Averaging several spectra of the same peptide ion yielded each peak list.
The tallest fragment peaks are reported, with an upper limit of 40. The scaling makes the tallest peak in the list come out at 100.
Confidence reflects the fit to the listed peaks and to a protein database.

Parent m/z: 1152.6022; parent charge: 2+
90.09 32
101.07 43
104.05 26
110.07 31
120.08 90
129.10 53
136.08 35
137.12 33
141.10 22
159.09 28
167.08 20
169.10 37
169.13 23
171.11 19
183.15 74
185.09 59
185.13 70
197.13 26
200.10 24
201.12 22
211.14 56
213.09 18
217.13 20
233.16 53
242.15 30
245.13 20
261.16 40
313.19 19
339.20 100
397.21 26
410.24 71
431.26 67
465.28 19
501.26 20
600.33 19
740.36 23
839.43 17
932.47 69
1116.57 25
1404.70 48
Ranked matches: {"LFVPLQAMPFIDGTEVDFVR(+10)": "90%"}
Modifications: a heavy SILAC label on R20; Formula: C102[13C]6H164N20[15N]4O29S; Calculated mass: 2303.1899 Da; Order not shown by the fragments: L1-F2, V3-M8, P9-D12, G13-D17, F18-V19
Assignments: {"imm(Q)": 101.07, "imm(M)": 104.05, "imm(F)": 120.08, "y(1)+": 185.13, "a(2)+": 233.16, "b(2)+": 261.16, "int. LQA": 313.19, "int. PLQ": 339.20, "int. PLQA": 410.24, "y(3)+": 431.26, "y(8)+": 932.47, "y(12)+": 1404.70}

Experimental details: Sampled organism(s): Escherichia coli. Ion dissociation was performed by HCD.